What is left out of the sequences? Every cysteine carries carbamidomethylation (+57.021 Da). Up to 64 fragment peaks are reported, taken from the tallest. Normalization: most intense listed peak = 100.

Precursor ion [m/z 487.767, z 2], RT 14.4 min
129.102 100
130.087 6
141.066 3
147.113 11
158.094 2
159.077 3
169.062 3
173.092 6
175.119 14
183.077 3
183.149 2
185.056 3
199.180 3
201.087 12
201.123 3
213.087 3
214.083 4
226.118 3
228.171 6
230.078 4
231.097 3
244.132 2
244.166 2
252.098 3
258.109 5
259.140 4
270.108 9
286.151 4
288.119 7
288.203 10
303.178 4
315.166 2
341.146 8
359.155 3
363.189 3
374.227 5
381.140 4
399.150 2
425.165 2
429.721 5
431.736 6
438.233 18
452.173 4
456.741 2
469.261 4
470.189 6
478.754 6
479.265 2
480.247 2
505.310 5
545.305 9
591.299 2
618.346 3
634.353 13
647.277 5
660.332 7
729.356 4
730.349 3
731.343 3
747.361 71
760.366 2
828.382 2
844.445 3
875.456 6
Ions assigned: 175.119 -> y1 +R; 288.203 -> y2 +L; 545.305 -> y4 +QE; 660.332 -> y5 +D; 747.361 -> y6 +S; 875.456 -> y7 +K; 438.233 -> y7(2+); 228.171 -> b2 +VK; 158.094 -> y1-17; 729.356 -> y6-18; 429.721 -> y7-17(2+)
Interpretation: VKSDQELR
Est. probability: 0.99
PTMs: none; Molecular formula: C40H71N13O15; Monoisotopic mass: 973.5193 Da; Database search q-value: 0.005; Order not fixed by the main ion series: Q5-E6

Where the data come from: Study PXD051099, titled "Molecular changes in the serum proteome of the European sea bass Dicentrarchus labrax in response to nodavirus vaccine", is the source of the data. Origin (species): Dicentrarchus labrax. Sample details: material: blood serum. Peptides were generated by digestion with trypsin. Acquired on Orbitrap Exploris 480.